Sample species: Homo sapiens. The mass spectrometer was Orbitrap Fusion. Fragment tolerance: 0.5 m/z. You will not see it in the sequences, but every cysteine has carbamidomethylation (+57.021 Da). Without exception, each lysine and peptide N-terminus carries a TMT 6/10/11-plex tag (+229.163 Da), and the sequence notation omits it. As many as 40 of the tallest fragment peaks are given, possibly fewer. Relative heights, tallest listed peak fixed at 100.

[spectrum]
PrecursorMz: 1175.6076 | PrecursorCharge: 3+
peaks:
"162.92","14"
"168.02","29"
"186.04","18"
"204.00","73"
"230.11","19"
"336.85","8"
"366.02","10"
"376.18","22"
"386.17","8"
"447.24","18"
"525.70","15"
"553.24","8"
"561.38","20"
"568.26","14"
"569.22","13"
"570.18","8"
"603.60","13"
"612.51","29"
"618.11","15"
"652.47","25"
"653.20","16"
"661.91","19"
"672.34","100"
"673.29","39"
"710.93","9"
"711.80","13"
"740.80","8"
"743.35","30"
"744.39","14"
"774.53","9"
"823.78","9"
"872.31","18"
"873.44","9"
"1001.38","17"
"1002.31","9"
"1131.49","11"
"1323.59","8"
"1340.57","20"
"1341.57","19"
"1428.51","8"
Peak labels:
y1 376.18
y2 447.24
y4 672.34
y4^2 336.85
y5 743.35
y6 872.31
y7 1001.38
y10 1340.57
b1 386.17
b7^2 525.70
b8^2 561.38
b11^2 710.93
y10-17 1323.59
b3-98 568.26
b10-98^2 612.51
b12-98^2 711.80
y4 M+1 673.29
y5 M+1 744.39
y6 M+1 873.44
y7 M+1 1002.31
y10 M+1 1341.57
Likeliest peptide: RLS(+79.97)AQGQAISVVGSLSSM(+15.99)SPLEEEAPQAK 95%
Chemical formula: C141[13C]8H253N38[15N]2O53PS | Calculated monoisotopic mass: 3523.7999 Da | Precursor error: +0.3 ppm | Matched intensity: 58% | Bond coverage: 11 of 28 | Neutral mass: 3523.801 Da